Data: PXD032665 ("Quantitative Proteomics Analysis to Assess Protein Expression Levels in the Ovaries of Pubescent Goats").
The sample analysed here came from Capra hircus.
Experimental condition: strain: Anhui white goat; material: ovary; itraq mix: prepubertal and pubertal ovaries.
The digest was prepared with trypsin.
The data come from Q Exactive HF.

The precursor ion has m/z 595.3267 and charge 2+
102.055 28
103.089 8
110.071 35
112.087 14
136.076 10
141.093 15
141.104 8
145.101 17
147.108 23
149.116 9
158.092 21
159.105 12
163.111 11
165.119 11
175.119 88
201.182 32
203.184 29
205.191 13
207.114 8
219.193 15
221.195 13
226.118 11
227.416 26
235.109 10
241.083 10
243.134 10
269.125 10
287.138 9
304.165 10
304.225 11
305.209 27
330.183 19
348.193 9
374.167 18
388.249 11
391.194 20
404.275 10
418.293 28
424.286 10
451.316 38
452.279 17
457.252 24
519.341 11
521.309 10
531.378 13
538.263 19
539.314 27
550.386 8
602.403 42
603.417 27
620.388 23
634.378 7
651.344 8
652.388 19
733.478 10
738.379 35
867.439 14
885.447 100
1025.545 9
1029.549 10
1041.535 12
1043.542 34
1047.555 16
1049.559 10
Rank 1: [iTRAQ8plex]-FSLFSER (99%)
Calculated monoisotopic mass: 1188.6446 Da; Intensity explained: 29%; Backbone bonds with an ion: 6 of 6; Residues whose order the peaks leave open: none
Identified fragments:
102.055 28 imm. E
103.089 8 n/a
110.071 35 n/a
112.087 14 imm. R-NH3
136.076 10 n/a
141.093 15 n/a
141.104 8 n/a
145.101 17 n/a
147.108 23 n/a
149.116 9 n/a
158.092 21 y1-NH3
159.105 12 n/a
163.111 11 n/a
165.119 11 n/a
175.119 88 y1
201.182 32 n/a
203.184 29 n/a
205.191 13 n/a
207.114 8 n/a
219.193 15 n/a
221.195 13 n/a
226.118 11 n/a
227.416 26 n/a
235.109 10 n/a
241.083 10 n/a
243.134 10 n/a
269.125 10 n/a
287.138 9 y2-NH3
304.165 10 y2
304.225 11 n/a
305.209 27 n/a
330.183 19 SLF-H2O internal
348.193 9 SLF internal
374.167 18 y3-NH3
388.249 11 n/a
391.194 20 y3
404.275 10 n/a
418.293 28 n/a
424.286 10 a1
451.316 38 n/a
452.279 17 b1
457.252 24 n/a
519.341 11 n/a
521.309 10 n/a
531.378 13 n/a
538.263 19 y4
539.314 27 b2
550.386 8 n/a
602.403 42 n/a
603.417 27 n/a
620.388 23 n/a
634.378 7 n/a
651.344 8 y5
652.388 19 n/a
733.478 10 n/a
738.379 35 y6
867.439 14 n/a
885.447 100 n/a
1025.545 9 n/a
1029.549 10 n/a
1041.535 12 n/a
1043.542 34 n/a
1047.555 16 n/a
1049.559 10 n/a